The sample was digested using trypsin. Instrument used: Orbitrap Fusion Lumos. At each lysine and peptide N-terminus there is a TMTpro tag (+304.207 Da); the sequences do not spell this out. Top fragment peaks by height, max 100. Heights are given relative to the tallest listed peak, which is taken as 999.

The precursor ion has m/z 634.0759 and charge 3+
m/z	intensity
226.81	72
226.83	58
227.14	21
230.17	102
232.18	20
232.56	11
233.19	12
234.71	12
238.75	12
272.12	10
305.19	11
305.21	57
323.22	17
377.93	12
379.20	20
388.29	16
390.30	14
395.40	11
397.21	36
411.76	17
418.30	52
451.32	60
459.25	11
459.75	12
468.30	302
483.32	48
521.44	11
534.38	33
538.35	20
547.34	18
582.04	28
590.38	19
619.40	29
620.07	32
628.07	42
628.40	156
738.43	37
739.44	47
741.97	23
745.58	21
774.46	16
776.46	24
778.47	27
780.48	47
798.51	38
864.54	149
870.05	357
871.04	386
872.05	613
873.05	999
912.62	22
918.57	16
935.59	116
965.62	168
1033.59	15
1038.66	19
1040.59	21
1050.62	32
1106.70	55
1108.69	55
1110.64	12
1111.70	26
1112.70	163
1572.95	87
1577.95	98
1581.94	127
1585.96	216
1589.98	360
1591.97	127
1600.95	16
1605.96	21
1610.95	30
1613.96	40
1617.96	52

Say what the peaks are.
mz,ion
411.76,y4++
935.59,y5 +L
468.30,y5++
1050.62,y6 +D
741.97,y7++ +K
418.30,b1 +L
965.62,b3 +KD
483.32,b3++
590.38,b5++ +LT
918.57,y5-NH3
1033.59,y6-NH3
390.30,a1
628.07,parent-H2O+++
628.40,parent-NH3+++
305.21,whole tag

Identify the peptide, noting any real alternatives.
1. LKDLTNKR (confident)